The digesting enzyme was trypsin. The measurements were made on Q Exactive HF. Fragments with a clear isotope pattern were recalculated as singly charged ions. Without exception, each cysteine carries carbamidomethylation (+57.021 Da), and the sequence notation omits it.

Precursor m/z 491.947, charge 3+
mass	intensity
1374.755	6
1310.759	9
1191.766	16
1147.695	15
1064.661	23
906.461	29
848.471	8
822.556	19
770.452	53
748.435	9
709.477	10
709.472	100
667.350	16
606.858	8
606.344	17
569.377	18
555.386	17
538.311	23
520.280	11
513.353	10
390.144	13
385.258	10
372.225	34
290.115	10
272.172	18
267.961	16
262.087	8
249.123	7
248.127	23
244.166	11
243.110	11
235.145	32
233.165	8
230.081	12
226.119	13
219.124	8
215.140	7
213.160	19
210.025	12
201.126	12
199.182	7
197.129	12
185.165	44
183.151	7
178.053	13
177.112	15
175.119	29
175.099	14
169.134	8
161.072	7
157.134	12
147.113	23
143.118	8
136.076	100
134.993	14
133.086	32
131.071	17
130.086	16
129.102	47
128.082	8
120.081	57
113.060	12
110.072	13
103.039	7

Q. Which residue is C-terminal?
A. R = arginine.

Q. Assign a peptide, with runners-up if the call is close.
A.
  VYM(ox)NQLPVKLPR: 99%

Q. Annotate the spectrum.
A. 175.119: y1 +R, 272.172: y2 +P, 385.258: y3 +L, 513.353: y4 +K, 709.472: y6 +PV, 822.556: y7 +L, 1064.661: y9 +NQ, 606.344: y10^2+ +M(ox), 1374.755: y11 +Y, 1147.695: y10-CH4SO, 1310.759: y11-CH4SO, 235.145: a2, 390.144: int M(ox)NQ, 136.076: immonium Y

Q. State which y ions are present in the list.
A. y1, y2, y3, y4, y6, y7, y9, y10 and y11.

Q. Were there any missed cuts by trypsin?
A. Yes; the enzyme missed 1, after K9.

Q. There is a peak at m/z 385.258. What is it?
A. The ion observed at m/z 385.258 is y3. It represents the last 3 residues (LPR), charge 1+.